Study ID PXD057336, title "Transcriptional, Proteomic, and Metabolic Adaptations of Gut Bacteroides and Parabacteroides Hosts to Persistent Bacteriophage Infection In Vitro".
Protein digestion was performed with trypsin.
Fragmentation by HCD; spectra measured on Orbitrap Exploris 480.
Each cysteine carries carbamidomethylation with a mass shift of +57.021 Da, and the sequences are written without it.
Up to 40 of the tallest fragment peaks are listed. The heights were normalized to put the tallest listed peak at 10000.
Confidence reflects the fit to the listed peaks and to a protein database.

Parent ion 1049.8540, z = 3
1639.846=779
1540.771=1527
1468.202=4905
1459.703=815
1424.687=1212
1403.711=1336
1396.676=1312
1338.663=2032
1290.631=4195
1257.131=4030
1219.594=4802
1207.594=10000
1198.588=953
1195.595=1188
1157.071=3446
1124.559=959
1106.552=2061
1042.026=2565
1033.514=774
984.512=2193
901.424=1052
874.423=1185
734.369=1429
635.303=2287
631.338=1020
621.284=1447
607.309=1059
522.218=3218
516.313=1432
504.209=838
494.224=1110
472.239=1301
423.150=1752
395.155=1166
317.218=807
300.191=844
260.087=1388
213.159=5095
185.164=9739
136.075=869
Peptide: VISGDYVTTEDGTGIVHIAPTFGADDAQVAK (99%)
Mods: none; Calculated mass: 3146.5408 Da; Precursor error: -0.2 ppm; Protein: Isoleucine--tRNA ligase (ileS, A0A6N2TT18); Protein positions: 335-365; Species: Bacteroides intestinalis; Observed mass: 3146.540 Da; Order not shown by the fragments: V1-I2, G4-D5, G12-I15, P20-F22, G23-D25, A27-Q28, V29-K31
Ion assignments: immonium Y (136.075) | a2 (185.164) | b2 (213.159) | int. SGD (260.087) | b3 (300.191) | y3 (317.218) | int. SGDY (423.150) | b5 (472.239) | y5 (516.313) | a6 (607.309) | y6 (631.338) | b6 (635.303) | b7 (734.369) | y9 (874.423) | y20++ (984.512) | y21-NH3++ (1033.514) | y21++ (1042.026) | y22++ (1106.552) | y23++ (1157.071) | y24-H2O++ (1198.588) | y24++ (1207.594) | y12 (1219.594) | y25++ (1257.131) | y13 (1290.631) | y26++ (1338.663) | y14 (1403.711) | y28++ (1424.687) | y29++ (1468.202) | y15 (1540.771) | y16 (1639.846)